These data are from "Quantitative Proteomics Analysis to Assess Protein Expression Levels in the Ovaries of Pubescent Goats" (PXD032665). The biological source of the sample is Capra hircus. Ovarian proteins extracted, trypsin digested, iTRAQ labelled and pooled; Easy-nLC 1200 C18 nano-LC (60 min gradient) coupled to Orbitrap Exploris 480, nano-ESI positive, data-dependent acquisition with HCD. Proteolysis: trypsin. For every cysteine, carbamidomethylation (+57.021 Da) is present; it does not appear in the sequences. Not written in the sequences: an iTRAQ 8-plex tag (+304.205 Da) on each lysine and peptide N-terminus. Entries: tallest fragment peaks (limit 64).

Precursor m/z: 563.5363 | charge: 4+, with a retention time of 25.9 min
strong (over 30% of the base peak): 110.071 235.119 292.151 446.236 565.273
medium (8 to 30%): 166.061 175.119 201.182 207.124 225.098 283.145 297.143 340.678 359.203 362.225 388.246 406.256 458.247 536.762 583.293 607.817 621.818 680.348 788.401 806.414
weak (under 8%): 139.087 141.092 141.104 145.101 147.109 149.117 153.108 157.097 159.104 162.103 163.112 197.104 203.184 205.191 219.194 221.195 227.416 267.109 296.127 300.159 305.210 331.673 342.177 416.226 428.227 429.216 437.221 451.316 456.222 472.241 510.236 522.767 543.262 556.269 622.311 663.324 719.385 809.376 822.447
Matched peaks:
110.071 immonium H
175.119 y1
197.104 int. SH-CO
207.124 int. PH-CO
225.098 int. SH
235.119 int. PH
267.109 int. HE
283.145 y5-H2O(2+)
292.151 y5(2+)
305.210 intact tag
331.673 y6-H2O(2+)
340.678 y6(2+)
342.177 y3-NH3
359.203 y3
406.256 b1
428.227 y4-H2O
429.216 y4-NH3
446.236 y4
472.241 b6(2+)
536.762 b7(2+)
556.269 b8-H2O(2+)
565.273 b8(2+)
583.293 y5
621.818 b9(2+)
663.324 y6-NH3
680.348 y6
719.385 b4
788.401 b5-H2O
806.414 b5
Candidate: TPESSHEGLITDPHSPSR
Confidence in the match: confident
Mods: only the fixed ones
Chemical formula: C88[13C]7H151N28[15N]O34
Monoisotopic mass: 2250.1183 Da
Mass error: -1.0 ppm
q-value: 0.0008
Observed mass: 2250.116 Da
Order taken from the database: P2-S4, I10-D12, P16-S17